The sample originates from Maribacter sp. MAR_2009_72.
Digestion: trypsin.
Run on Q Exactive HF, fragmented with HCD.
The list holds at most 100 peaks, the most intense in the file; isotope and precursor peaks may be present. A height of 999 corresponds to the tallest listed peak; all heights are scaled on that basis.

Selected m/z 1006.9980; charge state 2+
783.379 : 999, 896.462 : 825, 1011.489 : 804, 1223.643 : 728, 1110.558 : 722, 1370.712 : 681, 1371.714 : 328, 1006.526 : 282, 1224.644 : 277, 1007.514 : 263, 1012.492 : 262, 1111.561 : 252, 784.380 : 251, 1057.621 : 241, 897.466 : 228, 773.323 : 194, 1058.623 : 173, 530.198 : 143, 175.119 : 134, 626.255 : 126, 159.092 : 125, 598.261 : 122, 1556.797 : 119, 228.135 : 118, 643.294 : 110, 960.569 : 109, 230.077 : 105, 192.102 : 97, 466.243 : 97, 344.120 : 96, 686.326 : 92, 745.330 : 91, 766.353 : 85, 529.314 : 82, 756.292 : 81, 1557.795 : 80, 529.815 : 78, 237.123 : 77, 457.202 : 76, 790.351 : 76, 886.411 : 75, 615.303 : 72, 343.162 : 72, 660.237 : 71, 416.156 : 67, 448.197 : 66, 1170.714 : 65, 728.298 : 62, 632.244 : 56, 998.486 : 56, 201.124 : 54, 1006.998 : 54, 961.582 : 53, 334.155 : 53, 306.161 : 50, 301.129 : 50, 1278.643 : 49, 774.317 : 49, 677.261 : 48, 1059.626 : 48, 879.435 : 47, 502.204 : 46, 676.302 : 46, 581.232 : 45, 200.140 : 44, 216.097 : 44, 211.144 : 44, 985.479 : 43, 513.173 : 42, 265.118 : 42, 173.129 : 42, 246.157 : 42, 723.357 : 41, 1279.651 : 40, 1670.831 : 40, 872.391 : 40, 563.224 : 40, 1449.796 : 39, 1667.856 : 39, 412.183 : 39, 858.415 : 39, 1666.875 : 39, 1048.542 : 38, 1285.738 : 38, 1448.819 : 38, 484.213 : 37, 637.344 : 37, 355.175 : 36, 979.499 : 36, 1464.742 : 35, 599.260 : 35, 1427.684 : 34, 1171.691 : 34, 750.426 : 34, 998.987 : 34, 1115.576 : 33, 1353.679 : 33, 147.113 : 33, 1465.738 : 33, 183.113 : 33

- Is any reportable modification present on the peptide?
  No reportable modification.

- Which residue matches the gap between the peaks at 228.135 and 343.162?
  The gap equals 115.027 and corresponds to aspartate (D), which has a residue mass of 115.027.

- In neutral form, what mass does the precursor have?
  It is 2011.981 Da, since (m/z − 1.00728) × 2 gives that value.

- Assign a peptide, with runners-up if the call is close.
  INDNWFLVDLPGYGYAR (99%)

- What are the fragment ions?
  159.09	immonium W
175.12	y(1)
200.14	a(2)
211.14	internal LP
228.14	b(2)
230.08	internal ND
246.16	y(2)
301.13	internal NW
306.16	internal WF-CO
334.16	internal WF
343.16	b(3)
344.12	internal NDN
416.16	internal DNW
448.20	internal NWF
457.20	b(4)
466.24	y(4)
530.20	internal NDNW
563.22	internal DNWF
626.26	b(5)-NH3
686.33	y(6)
766.35	y(7)-NH3
773.32	b(6)-NH3
783.38	y(7)
784.38	y(7) isotope
790.35	b(6)
879.44	y(8)-NH3
886.41	b(7)-NH3
896.46	y(8)
897.47	y(8) isotope
985.48	b(8)-NH3
998.49	parent-NH3(2+)
998.99	parent-NH3(2+) isotope
1007.00	parent(2+)
1011.49	y(9)
1012.49	y(9) isotope
1110.56	y(10)
1111.56	y(10) isotope
1223.64	y(11)
1224.64	y(11) isotope
1353.68	y(12)-NH3
1370.71	y(12)
1371.71	y(12) isotope
1556.80	y(13)
1557.80	y(13) isotope
1670.83	y(14)

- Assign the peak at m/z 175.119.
  m/z: 175.119 | Ion: y(1) | Description: the last residue (R), charge 1+

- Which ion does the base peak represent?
  m/z 783.379 represents y(7), namely the last 7 residues (PGYGYAR), charge 1+.